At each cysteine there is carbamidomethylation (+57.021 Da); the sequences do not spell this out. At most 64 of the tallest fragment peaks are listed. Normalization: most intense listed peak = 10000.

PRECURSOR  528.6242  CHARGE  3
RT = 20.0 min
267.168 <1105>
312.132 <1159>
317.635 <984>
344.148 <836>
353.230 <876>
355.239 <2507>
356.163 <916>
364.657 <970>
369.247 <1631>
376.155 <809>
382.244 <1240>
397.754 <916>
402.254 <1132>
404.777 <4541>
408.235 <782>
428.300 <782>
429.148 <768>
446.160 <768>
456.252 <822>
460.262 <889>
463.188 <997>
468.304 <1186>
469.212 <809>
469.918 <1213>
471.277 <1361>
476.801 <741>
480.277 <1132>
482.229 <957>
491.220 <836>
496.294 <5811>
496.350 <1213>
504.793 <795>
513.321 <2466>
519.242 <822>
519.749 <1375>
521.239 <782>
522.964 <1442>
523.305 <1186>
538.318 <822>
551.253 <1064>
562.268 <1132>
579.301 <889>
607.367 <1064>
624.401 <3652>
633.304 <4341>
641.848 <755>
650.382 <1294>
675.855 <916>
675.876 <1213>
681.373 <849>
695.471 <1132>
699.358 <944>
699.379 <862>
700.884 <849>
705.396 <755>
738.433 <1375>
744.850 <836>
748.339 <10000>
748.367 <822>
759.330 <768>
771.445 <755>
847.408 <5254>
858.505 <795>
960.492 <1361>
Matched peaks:
519.242  y4
633.304  y6
748.339  y7
847.408  y8
960.492  y9
496.294  b4
624.401  b5
369.247  b6++
504.793  b9++
607.367  b5-NH3
Peptide: REPLKLVDGGESQR (strong, 90%)
Mods: none
Formula: C66H114N22O23
Bond coverage: 7 of 13
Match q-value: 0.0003
Residues the ladder does not order: R1-L4, E11-R14

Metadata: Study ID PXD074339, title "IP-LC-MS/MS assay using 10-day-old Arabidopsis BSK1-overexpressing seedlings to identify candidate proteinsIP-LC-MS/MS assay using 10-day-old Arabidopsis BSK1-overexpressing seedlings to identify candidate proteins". The sample was obtained from Arabidopsis thaliana. The sample: material: seedlings; time: 10 days; extract: anti-GFP immunoprecipitation. Proteins were cut into peptides with trypsin. Data were collected with CID fragmentation on timsTOF Pro.